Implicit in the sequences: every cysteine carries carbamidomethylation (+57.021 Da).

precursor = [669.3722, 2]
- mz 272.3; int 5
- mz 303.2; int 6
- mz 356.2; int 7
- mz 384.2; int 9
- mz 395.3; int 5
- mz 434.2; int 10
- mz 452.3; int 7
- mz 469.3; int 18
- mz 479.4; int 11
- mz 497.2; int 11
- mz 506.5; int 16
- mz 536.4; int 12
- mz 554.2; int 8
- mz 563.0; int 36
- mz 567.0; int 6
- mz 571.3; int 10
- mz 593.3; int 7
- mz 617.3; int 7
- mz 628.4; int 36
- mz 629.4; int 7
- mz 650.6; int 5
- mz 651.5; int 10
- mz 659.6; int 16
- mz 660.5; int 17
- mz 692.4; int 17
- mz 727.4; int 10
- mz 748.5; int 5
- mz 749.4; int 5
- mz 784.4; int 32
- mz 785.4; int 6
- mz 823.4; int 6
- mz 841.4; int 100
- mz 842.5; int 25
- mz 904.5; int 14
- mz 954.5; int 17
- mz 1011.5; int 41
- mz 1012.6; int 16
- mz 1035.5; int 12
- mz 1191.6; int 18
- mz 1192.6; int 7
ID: GGVLGLGGVGHMGVK (prob. 99%)
Elemental formula: C58H100N18O16S; Backbone bonds with an ion: 11 of 14; Neutral mass: 1336.730 Da; Order taken from the database: G1-V3, G13-V14
Labelled peaks: 303.2 [y3] | 434.2 [y4] | 571.3 [y5] | 628.4 [y6] | 727.4 [y7] | 784.4 [y8] | 841.4 [y9] | 954.5 [y10] | 1011.5 [y11] | 506.5 [y11++] | 563.0 [y12++] | 384.2 [b5] | 497.2 [b6] | 904.5 [b11] | 1035.5 [b12] | 1191.6 [b14] | 823.4 [y9-H2O] | 479.4 [b6-H2O] | 536.4 [b7-H2O] | 593.3 [b8-H2O] | 692.4 [b9-H2O] | 749.4 [b10-H2O] | 356.2 [a5] | 469.3 [a6] | 660.5 [parent-H2O++] | 629.4 [y6 isotope] | 785.4 [y8 isotope] | 842.5 [y9 isotope] | 1012.6 [y11 isotope] | 1192.6 [b14 isotope]

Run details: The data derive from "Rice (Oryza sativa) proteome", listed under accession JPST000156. The biological material was derived from Oryza sativa. Sample conditions: material: undifferentiated cultured cells; extract: tryptic digest. The protease here was trypsin. MS instrument: LTQ Orbitrap. Fragment m/z values are accurate only to about 0.5.